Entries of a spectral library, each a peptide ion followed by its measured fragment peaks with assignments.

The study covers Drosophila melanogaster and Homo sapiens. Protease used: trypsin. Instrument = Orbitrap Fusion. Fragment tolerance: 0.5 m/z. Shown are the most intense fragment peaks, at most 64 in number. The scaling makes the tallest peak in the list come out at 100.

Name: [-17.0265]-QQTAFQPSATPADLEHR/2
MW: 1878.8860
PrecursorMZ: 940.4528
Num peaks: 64
136.10 7
159.02 6
175.09 10 y1
226.12 11
239.91 6 b2
276.12 9
312.16 11 y2
323.06 30 b3-H2O
324.14 8
341.10 41 b3
343.07 8
362.05 6
367.19 7
384.04 6 a4
394.10 42 b4-H2O
411.26 6
412.12 100 b4
413.22 15 b4 isotope
441.18 7 y3
483.27 8
514.00 7
554.16 17 y4
557.13 6
559.14 38 b5
569.87 6
576.12 11
629.29 6
633.10 8
643.20 7
652.34 9 y12-H2O++ or y5-NH3
665.02 8
694.48 7
710.11 8
746.60 7
753.25 7
772.91 9
821.17 6
837.26 39 y7
838.38 9 y7 isotope
869.38 8
872.14 8
881.08 7
882.87 6
891.54 8
907.24 11
923.39 8
931.07 6
931.89 19
938.36 8 y8
943.02 6
945.36 7
990.42 6
1008.29 6
1009.41 10 y9
1020.63 10
1048.32 6
1075.79 8
1076.81 6
1096.41 7 y10
1132.64 9
1175.42 7 y11-H2O
1188.08 6
1193.40 63 y11
1194.52 27
Posterior probability: 0.99